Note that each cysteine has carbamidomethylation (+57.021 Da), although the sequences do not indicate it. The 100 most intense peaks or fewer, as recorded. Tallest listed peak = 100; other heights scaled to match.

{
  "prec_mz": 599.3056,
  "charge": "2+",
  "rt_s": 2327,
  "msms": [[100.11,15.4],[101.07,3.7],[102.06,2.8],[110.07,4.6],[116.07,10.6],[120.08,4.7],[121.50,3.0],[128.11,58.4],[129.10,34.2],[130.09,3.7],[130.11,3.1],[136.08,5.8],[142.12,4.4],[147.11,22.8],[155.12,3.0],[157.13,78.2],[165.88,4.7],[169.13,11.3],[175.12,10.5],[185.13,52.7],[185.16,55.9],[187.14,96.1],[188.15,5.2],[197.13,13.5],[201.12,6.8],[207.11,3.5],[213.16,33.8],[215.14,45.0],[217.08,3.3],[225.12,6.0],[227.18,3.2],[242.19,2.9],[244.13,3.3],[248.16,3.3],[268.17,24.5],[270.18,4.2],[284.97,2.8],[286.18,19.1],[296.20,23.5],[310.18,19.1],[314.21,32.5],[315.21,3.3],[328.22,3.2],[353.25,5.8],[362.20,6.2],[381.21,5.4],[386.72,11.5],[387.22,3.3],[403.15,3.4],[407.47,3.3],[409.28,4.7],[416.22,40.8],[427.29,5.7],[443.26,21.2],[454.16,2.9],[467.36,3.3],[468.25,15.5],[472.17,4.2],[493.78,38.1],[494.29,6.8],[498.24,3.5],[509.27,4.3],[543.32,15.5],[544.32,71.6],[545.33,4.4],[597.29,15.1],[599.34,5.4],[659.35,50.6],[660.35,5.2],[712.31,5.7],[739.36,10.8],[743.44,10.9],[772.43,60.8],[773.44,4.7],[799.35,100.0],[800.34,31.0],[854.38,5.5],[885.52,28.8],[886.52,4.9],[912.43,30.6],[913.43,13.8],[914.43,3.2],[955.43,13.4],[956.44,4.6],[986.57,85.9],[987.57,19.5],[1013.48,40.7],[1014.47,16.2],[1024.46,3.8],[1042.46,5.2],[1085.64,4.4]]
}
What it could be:
1. ALTISDESAYK (0.99)
PTMs: none
Formula: C52H84N12O20
Mass error: +3.5 ppm
Measured neutral mass: 1196.597 Da
Fragment assignments:
102.06 Imm-E
129.10 y1-H2O
130.09 y1-NH3
130.11 y1-H2O isotope
136.08 Imm-Y
147.11 y1
157.13 a2
185.13 b2
268.17 b3-H2O
286.18 b3
310.18 y2
328.22 int(LTI)
381.21 y3
403.15 int(DESA)
468.25 y4
498.24 y9-H2O++
597.29 y5
712.31 y6
799.35 y7
800.34 y7 isotope
912.43 y8
913.43 y8 isotope
914.43 y8 2nd isotope
1013.48 y9
Another precursor seems to contribute: IVTLLDKPSGR, charge 2, m/z 599.86; its peaks: y1 175.12, b2 213.16, b3 314.21, y4 416.22, b4 427.29, y5 544.32, y6 659.35, y7 772.43, y8 885.52, y9 986.57, y10 1085.64

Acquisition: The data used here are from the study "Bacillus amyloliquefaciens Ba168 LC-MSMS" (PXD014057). Species sampled: Bacillus amyloliquefaciens. Digestion enzyme: trypsin. The spectra were recorded on Q Exactive.